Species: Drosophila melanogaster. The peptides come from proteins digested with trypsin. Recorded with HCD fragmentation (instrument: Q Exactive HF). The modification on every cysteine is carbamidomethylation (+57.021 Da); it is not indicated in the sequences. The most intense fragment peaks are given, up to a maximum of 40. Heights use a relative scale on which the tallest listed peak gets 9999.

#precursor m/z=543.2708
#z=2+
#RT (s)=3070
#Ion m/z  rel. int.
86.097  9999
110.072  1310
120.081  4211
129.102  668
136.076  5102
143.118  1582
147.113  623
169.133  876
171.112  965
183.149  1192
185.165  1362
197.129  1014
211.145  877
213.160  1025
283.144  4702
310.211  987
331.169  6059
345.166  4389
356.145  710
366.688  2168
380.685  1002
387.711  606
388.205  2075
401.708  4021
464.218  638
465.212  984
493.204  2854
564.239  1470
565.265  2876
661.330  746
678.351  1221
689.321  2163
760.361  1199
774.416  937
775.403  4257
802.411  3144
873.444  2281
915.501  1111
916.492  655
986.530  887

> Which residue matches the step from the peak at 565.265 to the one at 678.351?
A gap of 113.086 fits leucine or isoleucine (L/I), residue mass 113.084.

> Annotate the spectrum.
{"y1 +K": 147.113, "y4 +GME": 464.218, "y5 +T": 565.265, "y6 +L": 678.351, "y7 +P": 775.403, "y7(2+)": 388.205, "y1-H2O": 129.102, "y6-NH3(2+)": 331.169, "b6-H2O": 661.330, "a2": 283.144, "int(PL-CO)": 183.149, "int(PL)": 211.145, "imm(L/I)": 86.097, "imm(F)": 120.081, "imm(Y)": 136.076}

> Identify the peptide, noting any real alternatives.
  FYPLTGMEK (firm, 99%)

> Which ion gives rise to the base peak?
The peak at m/z 86.097 comes from imm(L/I), that is, the immonium ion of leucine or isoleucine.

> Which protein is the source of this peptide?
Arginine kinase 1 (Argk1, P48610), residues 167 to 175.

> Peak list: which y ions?
y1, y4, y5, y6 and y7.